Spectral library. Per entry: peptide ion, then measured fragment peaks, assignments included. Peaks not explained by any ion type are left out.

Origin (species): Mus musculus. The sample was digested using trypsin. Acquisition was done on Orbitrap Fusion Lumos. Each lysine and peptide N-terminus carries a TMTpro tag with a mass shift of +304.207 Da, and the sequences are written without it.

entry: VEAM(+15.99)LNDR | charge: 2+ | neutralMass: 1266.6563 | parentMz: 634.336
# m/z (Th) | Relative | ion
112.087 | 5 | imm. R-NH3
158.092 | 9 | y1-NH3
175.119 | 100 | y1
273.119 | 10 | y2-NH3
290.146 | 7 | y2
305.214 | 14 | tag ion
376.288 | 25 | a1
387.162 | 15 | y3-NH3
404.189 | 6 | y3
404.283 | 42 | b1
500.246 | 5 | y4-NH3
505.331 | 12 | a2
517.273 | 12 | y4
533.326 | 33 | b2
576.367 | 8 | a3
600.311 | 5 | y5-CH4SO
604.362 | 39 | b3
671.347 | 36 | y6-CH4SO
687.399 | 27 | b4-CH4SO
735.346 | 8 | y6
751.398 | 20 | b4
800.390 | 25 | y7-CH4SO
800.484 | 10 | b5-CH4SO
864.387 | 5 | y7
864.483 | 6 | b5
914.527 | 5 | b6-CH4SO
ID confidence: 0.99

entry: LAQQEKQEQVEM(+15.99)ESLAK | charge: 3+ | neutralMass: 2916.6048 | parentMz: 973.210
# m/z (Th) | Relative | ion
305.214 | 46 | tag ion
390.303 | 19 | a1
418.299 | 78 | b1
451.320 | 100 | y1
489.336 | 19 | b2
522.358 | 56 | y2
617.393 | 24 | b3
635.444 | 16 | y3
653.900 | 14 | b6^2
722.473 | 39 | y4
745.450 | 12 | b4
851.515 | 23 | y5
934.551 | 20 | y6-CH4SO
951.875 | 11 | p-CH4SO^3
1063.599 | 24 | y7-CH4SO
1162.664 | 10 | y8-CH4SO
1434.855 | 17 | b7
1563.898 | 13 | b8
1691.959 | 32 | b9
1920.070 | 10 | b11
2132.162 | 11 | b13-CH4SO
2219.187 | 11 | b14-CH4SO
ID confidence: 0.99

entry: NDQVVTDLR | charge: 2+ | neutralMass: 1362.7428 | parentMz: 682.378
# m/z (Th) | Relative | ion
158.092 | 3 | y1-NH3
175.119 | 13 | y1
271.176 | 6 | y2-NH3
288.203 | 100 | y2
305.214 | 5 | tag ion
403.229 | 2 | y3
419.256 | 3 | b1
504.281 | 2 | y4
603.347 | 3 | y5
662.342 | 13 | b3
702.412 | 2 | y6
761.410 | 13 | b4
812.460 | 3 | y7-H2O
830.471 | 18 | y7
860.478 | 6 | b5
945.504 | 2 | y8
1076.552 | 17 | b7
ID confidence: 0.99